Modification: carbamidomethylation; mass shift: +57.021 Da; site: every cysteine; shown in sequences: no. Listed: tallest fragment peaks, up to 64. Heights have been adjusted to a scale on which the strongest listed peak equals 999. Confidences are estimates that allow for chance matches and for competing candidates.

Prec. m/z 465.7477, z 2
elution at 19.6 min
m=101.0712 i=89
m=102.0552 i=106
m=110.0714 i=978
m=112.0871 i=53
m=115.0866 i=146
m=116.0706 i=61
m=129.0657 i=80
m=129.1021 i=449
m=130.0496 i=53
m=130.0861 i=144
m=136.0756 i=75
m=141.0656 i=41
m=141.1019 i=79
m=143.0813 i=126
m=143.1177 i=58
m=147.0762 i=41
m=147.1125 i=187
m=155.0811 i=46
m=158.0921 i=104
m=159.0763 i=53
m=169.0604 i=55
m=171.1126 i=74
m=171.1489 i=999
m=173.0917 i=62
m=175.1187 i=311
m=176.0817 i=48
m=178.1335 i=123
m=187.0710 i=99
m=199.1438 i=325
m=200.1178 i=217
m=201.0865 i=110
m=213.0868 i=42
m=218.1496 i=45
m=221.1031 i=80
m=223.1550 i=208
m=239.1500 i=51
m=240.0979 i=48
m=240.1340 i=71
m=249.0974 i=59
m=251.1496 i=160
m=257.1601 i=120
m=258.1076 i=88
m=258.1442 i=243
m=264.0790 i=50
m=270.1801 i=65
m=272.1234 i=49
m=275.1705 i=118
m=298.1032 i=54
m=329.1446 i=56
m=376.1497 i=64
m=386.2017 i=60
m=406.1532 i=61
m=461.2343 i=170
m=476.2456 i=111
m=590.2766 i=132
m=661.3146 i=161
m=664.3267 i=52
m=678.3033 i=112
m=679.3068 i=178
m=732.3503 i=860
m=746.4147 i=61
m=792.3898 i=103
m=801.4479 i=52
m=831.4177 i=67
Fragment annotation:
147.1125	y1
275.1705	y2
461.2343	y4
590.2766	y5
661.3146	y6
732.3503	y7
831.4177	y8
199.1438	b2
270.1801	b3
129.1021	y1-H2O
130.0861	y1-NH3
257.1601	y2-H2O
258.1442	y2-NH3
386.2017	y3-H2O
171.1489	a2
240.0979	int. AEG-H2O
258.1076	int. AEG
272.1234	int. AAE
329.1446	int. AAEG
101.0712	imm. Q
102.0552	imm. E
Possible identities:
- VVAAEGEQK [firm]
Theoretical neutral mass: 929.4818 Da; Mass error: -1.0 ppm; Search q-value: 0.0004; Protein: Uncoordinated protein 1, putative (Bma-unc-1, A0A4E9EVP2); Protein positions: 223-231; Taxon: Brugia malayi; Neutral mass: 929.481 Da

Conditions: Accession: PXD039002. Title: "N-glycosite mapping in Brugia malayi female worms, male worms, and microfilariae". Biological source: Brugia malayi. Sample details: material: microfilariae; time: microfilariae; treatment: PNGase F deglycosylation in 18O water; extract: total tryptic peptides (no enrichment). The sample was digested using trypsin. The instrument in this experiment was Q Exactive; ions were fragmented by HCD.